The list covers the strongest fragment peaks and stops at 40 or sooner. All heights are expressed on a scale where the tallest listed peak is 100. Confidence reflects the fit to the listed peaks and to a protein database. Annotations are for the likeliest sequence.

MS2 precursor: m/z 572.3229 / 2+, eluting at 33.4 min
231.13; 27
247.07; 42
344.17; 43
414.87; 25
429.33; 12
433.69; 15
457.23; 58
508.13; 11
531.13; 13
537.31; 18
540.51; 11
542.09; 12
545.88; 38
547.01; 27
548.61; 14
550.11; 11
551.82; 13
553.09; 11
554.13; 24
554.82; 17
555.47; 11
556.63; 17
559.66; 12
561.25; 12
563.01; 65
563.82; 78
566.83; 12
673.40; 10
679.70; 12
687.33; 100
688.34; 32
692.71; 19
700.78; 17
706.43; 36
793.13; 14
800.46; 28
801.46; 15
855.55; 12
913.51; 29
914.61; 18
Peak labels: y(6) (687.33), precursor-H2O²⁺ (563.01), b(4) (457.23), b(3) (344.17), y(6) isotope (688.34), y(8) (913.51), y(7) (800.46), b(2) (231.13), y(8) isotope (914.61), y(7) isotope (801.46), b(8) (855.55), a(4) (429.33)
Rank 1: TELLGDLLNR
How sure: 90%
Theoretical neutral mass: 1142.6295 Da
Error: +1.5 ppm
Intensity explained: 44%
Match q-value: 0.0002
Neutral mass: 1142.631 Da
Order taken from the database: T1-E2, G5-L8, N9-R10

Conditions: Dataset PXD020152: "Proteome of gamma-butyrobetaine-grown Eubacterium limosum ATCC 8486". The sample was taken from Eubacterium limosum. Conditions of this sample: strain: ATCC 8486; genome: CP019962.1; material: cells; treatment: gamma-butyrobetaine as growth substrate; dose: 50 mM; medium: defined anaerobic low salt medium. Enzyme used for proteolysis: trypsin. Data were collected on Orbitrap Fusion. Fragment tolerance: 0.5 m/z.